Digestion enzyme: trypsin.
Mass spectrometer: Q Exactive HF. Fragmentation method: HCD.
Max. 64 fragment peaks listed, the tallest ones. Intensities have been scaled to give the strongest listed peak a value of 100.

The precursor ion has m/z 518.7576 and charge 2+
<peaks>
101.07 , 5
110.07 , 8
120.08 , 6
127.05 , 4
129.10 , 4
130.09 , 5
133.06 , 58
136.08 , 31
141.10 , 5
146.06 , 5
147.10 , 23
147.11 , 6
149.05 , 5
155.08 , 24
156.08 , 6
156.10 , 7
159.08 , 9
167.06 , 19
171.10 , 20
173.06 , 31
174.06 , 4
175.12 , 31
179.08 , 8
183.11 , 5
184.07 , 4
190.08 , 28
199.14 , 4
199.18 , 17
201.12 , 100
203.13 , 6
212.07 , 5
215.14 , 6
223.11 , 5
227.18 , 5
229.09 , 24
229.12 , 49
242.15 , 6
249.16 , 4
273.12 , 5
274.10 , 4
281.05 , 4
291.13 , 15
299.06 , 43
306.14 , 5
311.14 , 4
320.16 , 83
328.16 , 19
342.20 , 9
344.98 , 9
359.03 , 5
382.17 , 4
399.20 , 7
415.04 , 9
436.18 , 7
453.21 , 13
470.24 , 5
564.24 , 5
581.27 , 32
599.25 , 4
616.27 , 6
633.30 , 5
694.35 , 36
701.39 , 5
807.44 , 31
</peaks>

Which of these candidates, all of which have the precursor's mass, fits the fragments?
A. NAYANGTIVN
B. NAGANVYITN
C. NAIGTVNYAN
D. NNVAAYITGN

NNVAAYITGN, candidate D. Matched b and y ions per candidate: 1 for A, 1 for B, 1 for C and 8 for D.

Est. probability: 99%
Peak labels: y(1) 133.06 | Imm-Y 136.08 | y(2)-NH3 173.06 | y(2) 190.08 | b(2) 229.09 | b(3) 328.16 | y(3) 291.13 | b(5)-NH3 453.21 | b(4) 399.20 | b(6)-NH3 616.27 | VAA internal 242.15 | b(5) 470.24 | AAY internal 306.14 | y(3)-H2O 273.12 | b(6) 633.30 | b(2)-NH3 212.07 | b(4)-NH3 382.17 | y(3)-NH3 274.10 | b(3)-NH3 311.14